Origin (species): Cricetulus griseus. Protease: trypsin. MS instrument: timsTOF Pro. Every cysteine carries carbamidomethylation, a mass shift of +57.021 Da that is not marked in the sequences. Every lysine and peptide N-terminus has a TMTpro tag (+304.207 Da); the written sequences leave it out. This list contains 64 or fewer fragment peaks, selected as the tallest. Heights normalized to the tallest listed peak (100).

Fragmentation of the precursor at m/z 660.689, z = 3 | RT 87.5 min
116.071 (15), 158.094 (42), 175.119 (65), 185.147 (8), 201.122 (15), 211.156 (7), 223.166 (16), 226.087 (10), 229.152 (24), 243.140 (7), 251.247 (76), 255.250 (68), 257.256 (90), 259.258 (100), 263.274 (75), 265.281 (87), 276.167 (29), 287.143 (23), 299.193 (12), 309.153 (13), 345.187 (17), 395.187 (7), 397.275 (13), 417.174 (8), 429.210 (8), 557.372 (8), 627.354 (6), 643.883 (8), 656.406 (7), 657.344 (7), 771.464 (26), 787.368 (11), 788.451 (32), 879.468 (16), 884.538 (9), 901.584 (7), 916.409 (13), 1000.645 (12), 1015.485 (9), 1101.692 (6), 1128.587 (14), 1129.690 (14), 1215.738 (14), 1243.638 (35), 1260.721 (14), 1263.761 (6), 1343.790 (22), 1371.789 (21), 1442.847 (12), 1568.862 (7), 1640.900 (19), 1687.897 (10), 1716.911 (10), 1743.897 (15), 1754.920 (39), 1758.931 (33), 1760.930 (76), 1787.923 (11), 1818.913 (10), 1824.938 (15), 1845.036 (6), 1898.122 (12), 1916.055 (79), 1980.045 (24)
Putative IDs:
  IRVDIVENQAM(+15.99)DTR 0.99
PTMs: oxidation on M11
Molecular formula: C76[13C]7H143N23[15N]2O28S
Calculated monoisotopic mass: 1979.0431 Da
Explained intensity: 23%
Bond coverage: 7 of 13
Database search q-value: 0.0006
Order taken from the database: I1-I5, N8-Q9, M11-D12
Matched peaks:
ion	m/z
y(1)+	175.119
y(2)+	276.167
b(5)+	901.584
b(6)+	1000.645
b(7)+	1129.690
b(9)+	1371.789
b(10)+	1442.847
y(1)-NH3+	158.094
y(7)-CH4SO+	787.368
y(8)-CH4SO+	916.409
y(9)-CH4SO+	1015.485
b(2)-NH3+	557.372
b(4)-NH3+	771.464
b(12)-CH4SO+	1640.900
b(13)-H2O+	1787.923
a(7)+	1101.692
a(9)+	1343.790
precursor+	1980.045